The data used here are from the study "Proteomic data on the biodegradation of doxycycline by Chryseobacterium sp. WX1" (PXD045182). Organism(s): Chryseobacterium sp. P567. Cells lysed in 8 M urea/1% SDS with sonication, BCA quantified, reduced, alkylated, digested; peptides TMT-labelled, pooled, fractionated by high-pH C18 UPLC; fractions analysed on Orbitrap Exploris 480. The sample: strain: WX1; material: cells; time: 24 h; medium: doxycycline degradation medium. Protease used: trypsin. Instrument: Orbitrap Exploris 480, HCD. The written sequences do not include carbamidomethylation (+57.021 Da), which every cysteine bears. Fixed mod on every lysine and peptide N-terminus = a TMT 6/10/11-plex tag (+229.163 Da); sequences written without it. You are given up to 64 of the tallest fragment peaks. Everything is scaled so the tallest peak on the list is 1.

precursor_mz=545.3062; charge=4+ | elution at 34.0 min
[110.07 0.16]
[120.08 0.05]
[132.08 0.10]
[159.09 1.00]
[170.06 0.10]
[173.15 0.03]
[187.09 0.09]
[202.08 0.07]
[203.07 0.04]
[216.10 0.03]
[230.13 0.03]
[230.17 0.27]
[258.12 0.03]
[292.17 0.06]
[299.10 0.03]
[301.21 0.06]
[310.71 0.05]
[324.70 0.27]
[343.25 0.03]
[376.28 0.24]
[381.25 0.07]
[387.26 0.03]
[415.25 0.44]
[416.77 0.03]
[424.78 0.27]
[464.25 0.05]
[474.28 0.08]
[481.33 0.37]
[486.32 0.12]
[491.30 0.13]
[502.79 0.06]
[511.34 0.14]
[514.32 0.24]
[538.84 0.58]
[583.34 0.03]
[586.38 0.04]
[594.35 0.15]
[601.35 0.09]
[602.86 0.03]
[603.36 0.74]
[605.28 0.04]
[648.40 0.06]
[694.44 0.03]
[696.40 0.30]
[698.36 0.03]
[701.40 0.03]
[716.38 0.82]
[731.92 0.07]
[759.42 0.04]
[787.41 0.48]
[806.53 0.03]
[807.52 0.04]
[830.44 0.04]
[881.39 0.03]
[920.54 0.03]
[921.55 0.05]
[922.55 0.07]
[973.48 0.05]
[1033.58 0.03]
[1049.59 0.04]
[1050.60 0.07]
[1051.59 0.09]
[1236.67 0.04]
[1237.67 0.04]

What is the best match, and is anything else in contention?
ANVSDAWEDIKDK
Chance of being right: 99%

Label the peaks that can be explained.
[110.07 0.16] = ?
[120.08 0.05] = ?
[132.08 0.10] = ?
[159.09 1.00] = imm. W
[170.06 0.10] = ?
[173.15 0.03] = ?
[187.09 0.09] = ?
[202.08 0.07] = ?
[203.07 0.04] = int(SD)
[216.10 0.03] = ?
[230.13 0.03] = int(AW-CO)
[230.17 0.27] = cleaved tag
[258.12 0.03] = int(AW)
[292.17 0.06] = ?
[299.10 0.03] = ?
[301.21 0.06] = b1
[310.71 0.05] = ?
[324.70 0.27] = ?
[343.25 0.03] = ?
[376.28 0.24] = y1
[381.25 0.07] = ?
[387.26 0.03] = a2
[415.25 0.44] = b2
[416.77 0.03] = ?
[424.78 0.27] = y3++
[464.25 0.05] = ?
[474.28 0.08] = y2-NH3
[481.33 0.37] = y4++
[486.32 0.12] = a3
[491.30 0.13] = y2
[502.79 0.06] = ?
[511.34 0.14] = ?
[514.32 0.24] = b3
[538.84 0.58] = y5++
[583.34 0.03] = b4-H2O
[586.38 0.04] = int(DIK)
[594.35 0.15] = y6-H2O++
[601.35 0.09] = b4
[602.86 0.03] = ?
[603.36 0.74] = y6++
[605.28 0.04] = ?
[648.40 0.06] = ?
[694.44 0.03] = ?
[696.40 0.30] = y7++
[698.36 0.03] = b5-H2O
[701.40 0.03] = int(DIKD)
[716.38 0.82] = b5
[731.92 0.07] = y8++
[759.42 0.04] = a6
[787.41 0.48] = b6
[806.53 0.03] = ?
[807.52 0.04] = ?
[830.44 0.04] = ?
[881.39 0.03] = ?
[920.54 0.03] = ?
[921.55 0.05] = ?
[922.55 0.07] = ?
[973.48 0.05] = b7
[1033.58 0.03] = ?
[1049.59 0.04] = ?
[1050.60 0.07] = ?
[1051.59 0.09] = ?
[1236.67 0.04] = ?
[1237.67 0.04] = ?